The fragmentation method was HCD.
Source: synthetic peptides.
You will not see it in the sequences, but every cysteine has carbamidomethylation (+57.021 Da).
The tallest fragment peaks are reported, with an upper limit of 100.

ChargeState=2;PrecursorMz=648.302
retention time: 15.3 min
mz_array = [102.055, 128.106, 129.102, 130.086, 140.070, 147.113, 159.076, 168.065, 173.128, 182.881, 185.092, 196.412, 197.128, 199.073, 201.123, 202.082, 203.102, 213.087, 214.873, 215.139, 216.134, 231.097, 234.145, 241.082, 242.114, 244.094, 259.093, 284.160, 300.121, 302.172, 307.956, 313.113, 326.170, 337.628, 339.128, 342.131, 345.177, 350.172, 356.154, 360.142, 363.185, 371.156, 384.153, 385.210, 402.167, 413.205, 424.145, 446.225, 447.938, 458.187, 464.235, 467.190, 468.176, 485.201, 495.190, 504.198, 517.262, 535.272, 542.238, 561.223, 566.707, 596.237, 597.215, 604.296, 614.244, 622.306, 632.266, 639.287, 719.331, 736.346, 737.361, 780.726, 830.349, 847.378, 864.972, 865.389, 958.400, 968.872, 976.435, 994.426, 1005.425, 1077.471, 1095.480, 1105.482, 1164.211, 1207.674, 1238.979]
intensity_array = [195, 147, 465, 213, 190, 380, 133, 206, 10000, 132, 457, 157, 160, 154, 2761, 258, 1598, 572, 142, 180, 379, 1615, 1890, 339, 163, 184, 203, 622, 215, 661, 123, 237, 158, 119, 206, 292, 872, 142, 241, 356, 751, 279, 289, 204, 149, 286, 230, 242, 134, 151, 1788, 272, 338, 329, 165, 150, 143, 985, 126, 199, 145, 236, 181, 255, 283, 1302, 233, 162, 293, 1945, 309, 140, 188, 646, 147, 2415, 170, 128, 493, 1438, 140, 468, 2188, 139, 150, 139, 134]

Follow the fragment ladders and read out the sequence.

Precursor record: m/z 648.302 | charge 2+ | neutral mass 1294.589 Da.

The y series goes from the C-terminus, and its starting value is water plus a proton (19.018):
y1 147.113: +128.095 = K
y2 234.145: +87.032 = S
y3 363.185: +129.040 = E
y4 464.235: +101.050 = T
y5 535.272: +71.037 = A
y6 622.306: +87.034 = S
y7 736.346: +114.040 = N
y8 865.389: +129.043 = E
y9 994.426: +129.037 = E
y10 1095.480: +101.054 = T
Remainder from the last y ion to MH+: 200.12 = maybe L/I + S, or T + V; order not shown

b series, reading in from the N-terminus, initial value a proton (1.007):
b2 201.123: +200.116 = maybe L/I + S, or T + V; order not shown
b3 302.172: +101.049 = T

That gives {200.116}TEENSATESK; these steps do not settle the rest.

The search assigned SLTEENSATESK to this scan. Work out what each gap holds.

200.116 Da is SL, whose residues add up to 200.116.
Calculated mass 1294.589 Da; observed 1294.589 Da.

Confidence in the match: 99%
Fragment assignments: 147.11: y1 | 234.15: y2 | 363.19: y3 | 464.24: y4 | 535.27: y5 | 622.31: y6 | 736.35: y7 | 865.39: y8 | 994.43: y9 | 1095.48: y10 | 201.12: b2 | 302.17: b3 | 129.10: y1-H2O | 130.09: y1-NH3 | 216.13: y2-H2O | 345.18: y3-H2O | 446.23: y4-H2O | 517.26: y5-H2O | 604.30: y6-H2O | 847.38: y8-H2O | 1077.47: y10-H2O | 284.16: b3-H2O | 413.21: b4-H2O | 173.13: a2 | 159.08: int. SA | 197.13: int. LT-H2O | 202.08: int. NS | 203.10: int. TE-CO | 213.09: int. TE-H2O | 215.14: int. LT | 231.10: int. TE | 241.08: int. EE-H2O | 244.09: int. EN | 259.09: int. EE | 342.13: int. TEE-H2O | 360.14: int. TEE | 102.06: immonium E